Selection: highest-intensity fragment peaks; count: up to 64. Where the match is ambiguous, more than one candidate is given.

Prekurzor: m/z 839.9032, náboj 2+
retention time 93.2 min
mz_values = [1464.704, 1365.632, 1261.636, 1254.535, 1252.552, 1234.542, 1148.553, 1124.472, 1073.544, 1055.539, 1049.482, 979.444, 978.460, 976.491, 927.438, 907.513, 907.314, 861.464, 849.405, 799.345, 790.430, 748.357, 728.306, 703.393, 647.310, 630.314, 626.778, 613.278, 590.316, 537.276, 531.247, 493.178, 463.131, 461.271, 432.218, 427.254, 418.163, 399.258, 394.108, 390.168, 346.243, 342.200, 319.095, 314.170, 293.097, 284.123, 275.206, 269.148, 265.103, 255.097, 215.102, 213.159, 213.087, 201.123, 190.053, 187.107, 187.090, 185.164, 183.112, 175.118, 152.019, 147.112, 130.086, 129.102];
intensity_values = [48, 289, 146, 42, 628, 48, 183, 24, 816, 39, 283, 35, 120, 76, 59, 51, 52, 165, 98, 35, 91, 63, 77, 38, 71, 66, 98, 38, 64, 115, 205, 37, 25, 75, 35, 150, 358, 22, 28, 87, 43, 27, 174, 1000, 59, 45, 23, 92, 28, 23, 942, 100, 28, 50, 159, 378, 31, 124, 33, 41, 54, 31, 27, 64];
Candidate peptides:
* [Acetyl]-M[Oxidation]EVLVAETTSQQER, 99%
Error: +2.3 ppm | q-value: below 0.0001 | Taxon: Macaca mulatta | Observed mass: 1677.792 Da
Annotated peaks:
- y1, 175.118
- y3, 432.218
- y5, 647.310
- y6, 748.357
- y7, 849.405
- y9, 1049.482
- y10, 1148.553
- y11, 1261.636
- b1, 190.053
- b2, 319.095
- b3, 418.163
- b4, 531.247
- b5, 630.314
- b2-CH4SO, 255.097
- a3, 390.168
- int(EVL), 342.200

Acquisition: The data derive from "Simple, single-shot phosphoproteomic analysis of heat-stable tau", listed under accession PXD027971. Species in the dataset: Macaca mulatta and Rattus norvegicus. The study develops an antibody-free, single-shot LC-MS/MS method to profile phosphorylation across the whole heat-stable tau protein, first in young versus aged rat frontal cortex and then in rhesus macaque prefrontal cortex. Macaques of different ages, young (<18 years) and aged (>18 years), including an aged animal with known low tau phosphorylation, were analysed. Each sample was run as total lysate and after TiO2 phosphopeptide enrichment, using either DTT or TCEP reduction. Experimental condition: material: dorsolateral prefrontal cortex; time: 19.5 years of age; age group: aged, low tau phosphorylation; extract: heat-stable fraction, total lysate (unenriched). Protein cleavage by trypsin. Spectra were acquired on Q Exactive.